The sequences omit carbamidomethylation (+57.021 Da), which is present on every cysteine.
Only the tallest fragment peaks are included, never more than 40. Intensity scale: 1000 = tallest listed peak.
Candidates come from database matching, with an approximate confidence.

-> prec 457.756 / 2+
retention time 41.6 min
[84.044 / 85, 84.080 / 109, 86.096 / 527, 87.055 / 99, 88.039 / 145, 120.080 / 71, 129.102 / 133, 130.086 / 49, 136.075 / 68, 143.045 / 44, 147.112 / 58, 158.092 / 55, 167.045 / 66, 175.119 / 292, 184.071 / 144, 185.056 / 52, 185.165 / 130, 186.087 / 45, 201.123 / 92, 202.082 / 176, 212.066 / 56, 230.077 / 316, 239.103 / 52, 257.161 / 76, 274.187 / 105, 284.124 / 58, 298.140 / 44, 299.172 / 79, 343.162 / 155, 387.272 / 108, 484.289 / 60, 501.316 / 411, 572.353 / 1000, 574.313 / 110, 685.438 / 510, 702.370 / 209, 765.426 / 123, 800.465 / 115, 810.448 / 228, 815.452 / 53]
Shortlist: {"NDLANIVR": "99%"}
Mods: none | Chemical formula: C38H67N13O13 | Intensity explained: 69% | Bonds covered: 7 of 7 | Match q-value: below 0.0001 | Protein match: AMP-activated protein kinase glycogen-binding domain-containing protein (KIW84_062022, A0A9D4W5Z8) | Location: 128-135 | Precursor neutral mass: 913.497 Da
Matched peaks: 175.119 y1; 274.187 y2; 387.272 y3; 501.316 y4; 572.353 y5; 685.438 y6; 800.465 y7; 230.077 b2; 343.162 b3; 158.092 y1-NH3; 257.161 y2-NH3; 484.289 y4-NH3; 212.066 b2-H2O; 87.055 a1; 202.082 a2; 186.087 internal AN; 299.172 internal LAN; 86.096 L/I immonium; 88.039 D immonium

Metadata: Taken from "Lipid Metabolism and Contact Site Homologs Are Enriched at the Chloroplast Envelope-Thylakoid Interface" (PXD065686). Sample organism: Lathyrus oleraceus. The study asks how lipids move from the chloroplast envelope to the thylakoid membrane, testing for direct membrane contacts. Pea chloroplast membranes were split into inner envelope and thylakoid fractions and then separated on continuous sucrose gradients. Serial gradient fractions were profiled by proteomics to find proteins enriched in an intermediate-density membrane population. Sample details: material: chloroplast membrane fraction; extract: sucrose gradient membrane fraction, in-gel tryptic digest. Protein digestion was performed with trypsin. Mass spectrometer used: Orbitrap Eclipse.